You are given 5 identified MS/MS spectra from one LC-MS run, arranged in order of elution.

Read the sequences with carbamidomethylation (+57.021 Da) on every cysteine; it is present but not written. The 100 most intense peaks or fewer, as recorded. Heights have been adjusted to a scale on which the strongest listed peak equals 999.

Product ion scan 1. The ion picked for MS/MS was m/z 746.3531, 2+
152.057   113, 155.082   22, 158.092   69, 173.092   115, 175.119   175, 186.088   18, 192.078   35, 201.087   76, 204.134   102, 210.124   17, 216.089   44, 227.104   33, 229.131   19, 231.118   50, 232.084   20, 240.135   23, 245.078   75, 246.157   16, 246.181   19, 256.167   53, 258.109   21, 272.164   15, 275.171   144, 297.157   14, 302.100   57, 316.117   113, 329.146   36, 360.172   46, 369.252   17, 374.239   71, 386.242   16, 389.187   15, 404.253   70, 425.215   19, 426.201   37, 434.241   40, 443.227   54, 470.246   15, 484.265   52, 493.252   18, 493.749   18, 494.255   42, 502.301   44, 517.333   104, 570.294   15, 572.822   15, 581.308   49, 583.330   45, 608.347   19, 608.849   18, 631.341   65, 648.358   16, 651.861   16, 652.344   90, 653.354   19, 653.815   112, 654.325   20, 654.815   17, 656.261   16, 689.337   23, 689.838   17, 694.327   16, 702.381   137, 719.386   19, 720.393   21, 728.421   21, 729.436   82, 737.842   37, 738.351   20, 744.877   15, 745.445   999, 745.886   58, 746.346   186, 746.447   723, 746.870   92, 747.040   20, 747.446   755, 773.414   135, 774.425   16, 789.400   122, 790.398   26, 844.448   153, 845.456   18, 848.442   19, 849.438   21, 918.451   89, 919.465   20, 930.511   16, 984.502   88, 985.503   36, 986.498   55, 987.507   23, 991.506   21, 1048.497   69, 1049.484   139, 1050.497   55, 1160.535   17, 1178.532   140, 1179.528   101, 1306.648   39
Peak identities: y1 +R at 175.119 | y2 +A at 246.157 | y4 +ST at 434.241 | y5 +F at 581.308 | y6 +A at 652.344 | y7 +H at 789.400 | y8 +E at 918.451 | y9 +M at 1049.484 | y10 +E at 1178.532 | y11 +K at 1306.648 | y11^2+ at 653.815 | y12^2+ +A at 689.337 | b2 +NA at 186.088 | b4 +KE at 443.227 | y2-17 at 229.131 | y10-18 at 1160.535 | b3-17 at 297.157 | b4-18 at 425.215 | b4-17 at 426.201 | a2 at 158.092 | parent-17^2+ at 737.842 | int. KEM at 389.187 | y12^2+ iso1 at 689.838 | y7 iso1 at 790.398 | y10 iso1 at 1179.528
ID: NAKEMEHAFSTAR (confident, 99%)
Calculated mass: 1490.6936 Da; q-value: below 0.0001; Stretches of unproven order: S10-T11
Looks chimeric with: AEDEGM[+15.9949]AAAEQVAGK [z=2] - b2 at 201.087 | y2 at 204.134 | y3 at 275.171 | b3 at 316.117 | y4 at 374.239 | y5 at 502.301 | y6 at 631.341 | y7 at 702.381 | y8 at 773.414

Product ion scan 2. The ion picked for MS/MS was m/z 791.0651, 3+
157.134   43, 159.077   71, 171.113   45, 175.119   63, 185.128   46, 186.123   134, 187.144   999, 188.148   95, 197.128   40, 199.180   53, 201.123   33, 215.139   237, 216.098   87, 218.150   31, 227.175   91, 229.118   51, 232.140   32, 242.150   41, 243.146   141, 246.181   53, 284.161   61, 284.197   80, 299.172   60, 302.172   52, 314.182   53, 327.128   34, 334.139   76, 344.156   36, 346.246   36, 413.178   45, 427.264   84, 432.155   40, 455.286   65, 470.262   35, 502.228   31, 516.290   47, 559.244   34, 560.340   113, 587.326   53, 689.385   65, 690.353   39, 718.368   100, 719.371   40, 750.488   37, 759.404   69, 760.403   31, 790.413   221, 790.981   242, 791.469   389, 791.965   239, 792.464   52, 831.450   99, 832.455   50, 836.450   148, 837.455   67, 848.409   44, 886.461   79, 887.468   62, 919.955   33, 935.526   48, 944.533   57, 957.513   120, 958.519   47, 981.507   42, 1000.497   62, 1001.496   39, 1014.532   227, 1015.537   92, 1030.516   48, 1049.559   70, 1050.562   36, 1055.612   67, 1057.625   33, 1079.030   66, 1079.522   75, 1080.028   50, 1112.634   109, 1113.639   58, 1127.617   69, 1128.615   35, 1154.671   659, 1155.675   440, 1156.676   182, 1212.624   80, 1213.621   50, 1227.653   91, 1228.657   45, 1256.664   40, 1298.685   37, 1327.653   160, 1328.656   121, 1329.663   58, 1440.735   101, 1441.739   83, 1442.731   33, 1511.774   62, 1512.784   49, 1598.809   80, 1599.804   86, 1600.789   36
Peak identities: y2 +VK at 246.181 | y5 +GKE at 560.340 | y6 +E at 689.385 | y7 +F at 836.450 | y8 +V at 935.526 | y9 +N at 1049.559 | y10 +Y at 1212.624 | y11 +D at 1327.653 | y12 +I at 1440.735 | y13 +A at 1511.774 | y14 +S at 1598.809 | y20^2+ at 1079.030 | b2 +TI at 215.139 | b3 +S at 302.172 | b2-18 at 197.128 | b3-18 at 284.161 | a2 at 187.144 | int. SAG at 216.098 | int. FEG at 334.139 | int. SQQ at 344.156 | a2 iso1 at 188.148 | y7 iso1 at 837.455 | y9 iso1 at 1050.562 | y20^2+ iso1 at 1079.522 | y20^2+ iso2 at 1080.028 | y10 iso1 at 1213.621 | y11 iso1 at 1328.656 | y11 iso2 at 1329.663 | y12 iso1 at 1441.739 | y12 iso2 at 1442.731 | y13 iso1 at 1512.784 | y14 iso1 at 1599.804
ID: TISAGSQQSAIDYNVFEGKEVK (confident, 99%)
Calculated mass: 2370.1703 Da; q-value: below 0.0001; Stretches of unproven order: T1-I2, A4-Q8, G18-E20, V21-K22

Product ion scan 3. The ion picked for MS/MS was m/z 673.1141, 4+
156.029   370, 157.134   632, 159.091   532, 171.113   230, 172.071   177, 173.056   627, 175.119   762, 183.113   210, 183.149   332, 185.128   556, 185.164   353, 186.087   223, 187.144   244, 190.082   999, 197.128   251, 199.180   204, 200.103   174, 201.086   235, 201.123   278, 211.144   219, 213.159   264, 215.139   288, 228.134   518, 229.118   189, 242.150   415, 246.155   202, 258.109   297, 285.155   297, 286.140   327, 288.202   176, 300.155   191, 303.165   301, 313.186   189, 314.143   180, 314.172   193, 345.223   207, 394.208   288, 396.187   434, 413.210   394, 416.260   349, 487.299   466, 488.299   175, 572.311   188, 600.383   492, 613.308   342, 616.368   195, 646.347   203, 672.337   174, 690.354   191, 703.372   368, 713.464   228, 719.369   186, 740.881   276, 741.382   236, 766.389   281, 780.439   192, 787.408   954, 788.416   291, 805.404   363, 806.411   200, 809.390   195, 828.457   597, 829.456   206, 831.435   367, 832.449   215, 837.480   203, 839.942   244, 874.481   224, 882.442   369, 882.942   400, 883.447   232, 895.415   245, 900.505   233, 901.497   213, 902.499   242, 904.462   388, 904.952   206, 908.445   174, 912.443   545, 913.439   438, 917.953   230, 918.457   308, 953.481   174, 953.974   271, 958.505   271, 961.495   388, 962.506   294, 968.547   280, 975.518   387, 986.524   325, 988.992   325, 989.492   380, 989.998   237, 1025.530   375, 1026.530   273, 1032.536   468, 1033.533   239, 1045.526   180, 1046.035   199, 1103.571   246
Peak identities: y1 +R at 175.119 | y2 +L at 288.202 | y3 +G at 345.223 | y4 +A at 416.260 | y5 +A at 487.299 | y6 +I at 600.383 | y7 +L at 713.464 | b2 +AE at 201.086 | b12^2+ at 690.354 | b13^2+ +T at 740.881 | b16^2+ +PEG at 882.442 | b17^2+ +A at 917.953 | b18^2+ +A at 953.481 | b19^2+ +A at 988.992 | b20^2+ +L at 1045.526 | y5 iso1 at 488.299 | b13^2+ iso1 at 741.382 | b16^2+ iso1 at 882.942 | b16^2+ iso2 at 883.447 | b17^2+ iso1 at 918.457 | b18^2+ iso1 at 953.974 | b19^2+ iso1 at 989.492 | b19^2+ iso2 at 989.998 | b20^2+ iso1 at 1046.035
ID: AEQRPNEERVGLTPEGAAALIAAGLR (confident, 99%)
Calculated mass: 2688.4307 Da; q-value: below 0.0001; Stretches of unproven order: A1-E2, Q3-L12, P14-G16

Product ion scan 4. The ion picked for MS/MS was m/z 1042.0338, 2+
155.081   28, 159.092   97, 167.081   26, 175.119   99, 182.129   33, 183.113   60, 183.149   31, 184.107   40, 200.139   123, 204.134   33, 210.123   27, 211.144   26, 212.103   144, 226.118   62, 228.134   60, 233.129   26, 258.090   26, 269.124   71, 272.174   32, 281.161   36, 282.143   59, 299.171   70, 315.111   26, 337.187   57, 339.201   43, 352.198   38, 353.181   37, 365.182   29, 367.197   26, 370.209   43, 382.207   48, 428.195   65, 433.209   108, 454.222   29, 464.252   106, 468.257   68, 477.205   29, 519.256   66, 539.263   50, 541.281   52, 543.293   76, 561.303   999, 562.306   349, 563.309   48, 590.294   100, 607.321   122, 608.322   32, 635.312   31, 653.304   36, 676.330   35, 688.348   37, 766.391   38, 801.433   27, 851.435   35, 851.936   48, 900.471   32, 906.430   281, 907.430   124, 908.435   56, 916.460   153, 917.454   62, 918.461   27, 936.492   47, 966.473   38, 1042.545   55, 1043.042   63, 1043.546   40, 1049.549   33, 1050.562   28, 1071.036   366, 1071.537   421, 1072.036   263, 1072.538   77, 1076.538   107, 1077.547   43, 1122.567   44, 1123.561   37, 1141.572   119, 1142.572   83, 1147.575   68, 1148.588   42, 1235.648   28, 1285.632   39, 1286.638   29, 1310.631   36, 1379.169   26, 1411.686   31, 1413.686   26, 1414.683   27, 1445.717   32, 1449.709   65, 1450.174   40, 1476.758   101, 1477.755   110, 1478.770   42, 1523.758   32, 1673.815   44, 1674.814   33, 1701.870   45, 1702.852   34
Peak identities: y2 +GK at 204.134 | y3 +Y at 367.197 | y4 +P at 464.252 | y5 +P at 561.303 | y6 +D at 676.330 | y8 +FL at 936.492 | y13 at 1476.758 | y16 +PGA at 1701.870 | y16^2+ at 851.435 | b4 at 382.207 | b7 +PGA at 607.321 | b12 at 1147.575 | b4-17 at 365.182 | b6-17 at 519.256 | b7-17 at 590.294 | int. PGA at 226.118 | int. GPN at 269.124 | int. PCG at 315.111 | int. PCGL at 428.195 | int. PCGLI at 541.281 | int. PCGLIF at 688.348 | y5 iso1 at 562.306 | y5 iso2 at 563.309 | b7 iso1 at 608.322 | y16^2+ iso1 at 851.936 | b12 iso1 at 1148.588 | y13 iso1 at 1477.755 | y13 iso2 at 1478.770
ID: LGPNPGAPCGLIFLDPPYGK (confident, 99%)
Calculated mass: 2082.0608 Da; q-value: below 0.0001; Stretches of unproven order: L1-N4, P5-A7, P8-I12, F13-L14, G19-K20

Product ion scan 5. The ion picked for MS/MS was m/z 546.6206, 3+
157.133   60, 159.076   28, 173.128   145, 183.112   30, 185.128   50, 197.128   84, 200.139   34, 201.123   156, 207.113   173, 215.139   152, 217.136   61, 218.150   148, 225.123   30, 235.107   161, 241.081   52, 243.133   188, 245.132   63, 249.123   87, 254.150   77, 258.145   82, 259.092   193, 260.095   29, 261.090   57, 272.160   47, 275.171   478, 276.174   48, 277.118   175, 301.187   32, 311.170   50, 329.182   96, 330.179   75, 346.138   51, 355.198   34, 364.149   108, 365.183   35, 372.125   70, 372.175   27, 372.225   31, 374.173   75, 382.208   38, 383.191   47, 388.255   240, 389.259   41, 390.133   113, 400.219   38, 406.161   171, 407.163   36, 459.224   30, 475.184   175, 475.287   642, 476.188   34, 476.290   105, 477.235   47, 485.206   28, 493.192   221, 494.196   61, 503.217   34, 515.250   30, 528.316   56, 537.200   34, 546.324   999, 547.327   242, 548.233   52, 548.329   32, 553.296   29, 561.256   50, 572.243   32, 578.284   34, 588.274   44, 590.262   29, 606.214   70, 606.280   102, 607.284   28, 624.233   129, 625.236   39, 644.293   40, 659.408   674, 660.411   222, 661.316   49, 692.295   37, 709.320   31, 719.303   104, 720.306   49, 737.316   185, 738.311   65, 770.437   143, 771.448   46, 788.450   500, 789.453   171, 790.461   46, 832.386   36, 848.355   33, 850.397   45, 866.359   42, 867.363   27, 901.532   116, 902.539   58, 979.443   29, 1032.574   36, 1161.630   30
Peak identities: y2 +AK at 218.150 | y3 +G at 275.171 | y4 +L at 388.255 | y5 +S at 475.287 | y7 +LA at 659.408 | y8 +E at 788.450 | y9 +L at 901.532 | y10 +M at 1032.574 | b2 +IS at 201.123 | b4 +FE at 477.235 | b5 +E at 606.280 | b6 +M at 737.316 | b7 +L at 850.397 | b8 +E at 979.443 | y2-18 at 200.139 | y3-17 at 258.145 | y6-18 at 528.316 | y8-18 at 770.437 | b2-18 at 183.112 | b3-18 at 330.179 | b4-18 at 459.224 | b6-18 at 719.303 | b7-18 at 832.386 | a2 at 173.128 | a5 at 578.284 | a6 at 709.320 | int. LA-28 at 157.133 | int. AS at 159.076 | int. LA at 185.128 | int. SF-28 at 207.113 | int. LE-28 at 215.139 | int. ML-28 at 217.136 | int. LE-18 at 225.123 | int. SF at 235.107 | int. EE-18 at 241.081 | int. LE at 243.133 | int. ML at 245.132 | int. FE-28 at 249.123 | int. LAS-18 at 254.150 | int. EE at 259.092 | int. EM at 261.090 | int. LAS at 272.160 | int. FE at 277.118 | int. ASLG at 329.182 | int. SFE-18 at 346.138 | int. SFE at 364.149 | int. EML at 374.173 | int. EEM at 390.133 | int. FEE at 406.161 | int. SFEE at 493.192 | int. EEML at 503.217 | int. FEEM at 537.200 | int. EE iso1 at 260.095 | y3 iso1 at 276.174 | y4 iso1 at 389.259 | int. FEE iso1 at 407.163 | y5 iso1 at 476.290 | int. SFEE iso1 at 494.196 | b5 iso1 at 607.284 | y7 iso1 at 660.411 | b6-18 iso1 at 720.306 | y8 iso1 at 789.453 | y8 iso2 at 790.461 | y9 iso1 at 902.539
ID: ISFEEMLELASLGAK (confident, 99%)
Calculated mass: 1636.8382 Da; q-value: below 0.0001; Stretches of unproven order: I1-S2, F3-E4, L9-A10, A14-K15

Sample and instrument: The study covers Alteromonas macleodii and Ruegeria pomeroyi DSS-3. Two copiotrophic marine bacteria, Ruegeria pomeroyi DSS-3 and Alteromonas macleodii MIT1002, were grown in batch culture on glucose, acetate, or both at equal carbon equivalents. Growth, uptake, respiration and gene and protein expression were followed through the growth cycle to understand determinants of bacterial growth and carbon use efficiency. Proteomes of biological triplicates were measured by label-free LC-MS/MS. Sample details: strain: DSS-3; material: cells; medium: glucose + acetate. Proteins were cut into peptides with trypsin. Run on Orbitrap Fusion.